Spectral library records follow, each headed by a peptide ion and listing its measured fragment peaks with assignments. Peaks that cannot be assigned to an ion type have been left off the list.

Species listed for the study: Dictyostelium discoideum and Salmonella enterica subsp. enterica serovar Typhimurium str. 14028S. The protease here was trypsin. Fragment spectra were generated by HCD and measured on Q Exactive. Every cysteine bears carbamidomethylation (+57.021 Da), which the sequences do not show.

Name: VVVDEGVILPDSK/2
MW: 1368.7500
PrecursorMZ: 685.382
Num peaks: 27
129.102 13 y1-18
130.085 3 y1-17
147.112 10 y1
171.149 100 a2
187.107 9 VD-28 internal
199.143 76 b2
199.180 3 IL-28 internal
215.102 7 VD internal
227.174 3 IL internal
234.144 32 y2
270.180 4 GVI internal
302.097 3 DEG internal
314.169 7 VVD internal
344.144 4 VDE internal
401.165 15 VDEG internal
413.237 3 b4
428.212 7 y4-18
443.208 6 VVDE internal
446.222 98 y4
541.294 3 y5-18
559.307 31 y5
599.300 13 b6
672.390 26 y6
771.451 4 y7
828.483 20 y8
1072.551 23 y10
1171.614 26 y11
Estimated probability: 0.99

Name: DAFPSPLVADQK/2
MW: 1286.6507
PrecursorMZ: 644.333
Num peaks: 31
120.080 100 immonium F
129.102 8 y1-18
130.086 3 y1-17
147.112 5 y1
157.097 9 PS-28 internal
159.076 11 a2
183.148 3 PL-28 internal
185.091 15 PS internal
187.070 16 b2
211.143 5 PL internal
216.096 14 DQ-28 internal
244.092 18 DQ internal
245.126 1 FP internal
257.160 4 y2-18
258.143 6 y2-17
275.169 9 y2
310.209 3 PLV internal
334.137 4 b3
385.721 15 y7(2+)
390.198 6 y3
395.227 3 PSPL internal
461.233 10 y4
477.764 11 y9(2+)
494.293 4 PSPLV internal
496.273 9 PLVAD internal
551.293 3 y10(2+)
560.301 10 y5
673.383 2 y6
770.436 30 y7
857.472 10 y8
954.520 34 y9
Estimated probability: 0.99

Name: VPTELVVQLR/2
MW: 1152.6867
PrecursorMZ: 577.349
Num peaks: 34
101.071 4 immonium Q
169.133 28 a2
171.112 25 PT-28 internal
175.118 20 y1
181.096 15 PT-18 internal
197.128 27 b2
199.107 34 PT internal
203.102 8 TE-28 internal
213.086 7 TE-18 internal
231.097 9 TE internal
242.148 6 QL internal
280.164 5 b3-18
288.202 6 y2
298.174 8 b3
310.138 14 PTE-18 internal
326.170 5 TEL-18 internal
328.149 27 PTE internal
344.181 6 TEL internal
409.207 5 b4-18
416.260 18 y3
427.219 11 b4
441.233 25 PTEL internal
470.279 5 y8-18(2+)
512.304 7 a5
515.328 53 y4
518.807 7 y9-18(2+)
527.814 67 y9(2+)
540.305 11 b5
614.396 65 y5
639.365 4 b6
727.479 65 y6
856.522 70 y7
957.569 100 y8
1054.623 19 y9
Estimated probability: 0.99